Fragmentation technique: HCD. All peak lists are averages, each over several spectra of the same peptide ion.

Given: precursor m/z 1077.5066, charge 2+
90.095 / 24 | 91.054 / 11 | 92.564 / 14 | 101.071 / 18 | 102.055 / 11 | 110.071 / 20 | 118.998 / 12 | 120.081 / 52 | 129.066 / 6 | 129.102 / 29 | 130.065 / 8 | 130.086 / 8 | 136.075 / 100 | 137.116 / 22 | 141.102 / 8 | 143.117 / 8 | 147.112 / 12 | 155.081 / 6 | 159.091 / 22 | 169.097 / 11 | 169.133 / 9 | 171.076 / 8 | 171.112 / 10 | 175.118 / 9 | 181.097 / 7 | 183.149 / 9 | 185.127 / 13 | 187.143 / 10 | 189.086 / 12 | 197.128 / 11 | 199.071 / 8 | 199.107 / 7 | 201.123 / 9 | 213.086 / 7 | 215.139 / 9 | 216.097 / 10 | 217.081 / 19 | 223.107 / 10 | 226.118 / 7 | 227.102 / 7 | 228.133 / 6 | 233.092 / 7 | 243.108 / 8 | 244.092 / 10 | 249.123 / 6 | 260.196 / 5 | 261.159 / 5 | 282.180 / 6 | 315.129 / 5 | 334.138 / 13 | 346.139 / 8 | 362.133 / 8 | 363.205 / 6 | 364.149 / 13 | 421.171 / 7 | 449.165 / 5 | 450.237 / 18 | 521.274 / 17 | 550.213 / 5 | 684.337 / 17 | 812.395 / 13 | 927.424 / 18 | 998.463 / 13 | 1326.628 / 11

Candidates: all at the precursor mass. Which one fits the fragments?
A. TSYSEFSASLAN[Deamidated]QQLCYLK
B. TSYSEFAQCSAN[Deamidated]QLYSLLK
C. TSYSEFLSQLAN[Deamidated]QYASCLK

The peptide is TSYSEFLSQLAN[Deamidated]QYASCLK (C). Matched b and y fragment ions: 3 for A, 3 for B and 11 for C.

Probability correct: 0.99
Fragment matches: 101.071 -> imm Q, 102.055 -> imm E, 120.081 -> imm F, 129.102 -> y1-H2O, 130.086 -> y1-NH3, 136.075 -> imm Y, 147.112 -> y1, 171.076 -> b2-H2O, 185.127 -> internal LA, 189.086 -> b2, 199.071 -> internal SE-H2O, 201.123 -> internal LS, 216.097 -> internal SQ, 217.081 -> internal SE, 244.092 -> internal N[Deamidated]Q, 260.196 -> y2, 261.159 -> internal FL, 315.129 -> internal AN[Deamidated]Q, 334.138 -> b3-H2O, 346.139 -> internal SEF-H2O, 363.205 -> y3, 364.149 -> internal SEF, 421.171 -> b4-H2O, 450.237 -> y4, 521.274 -> y5, 550.213 -> b5-H2O, 684.337 -> y6, 812.395 -> y7, 927.424 -> y8, 998.463 -> y9, 1326.628 -> y12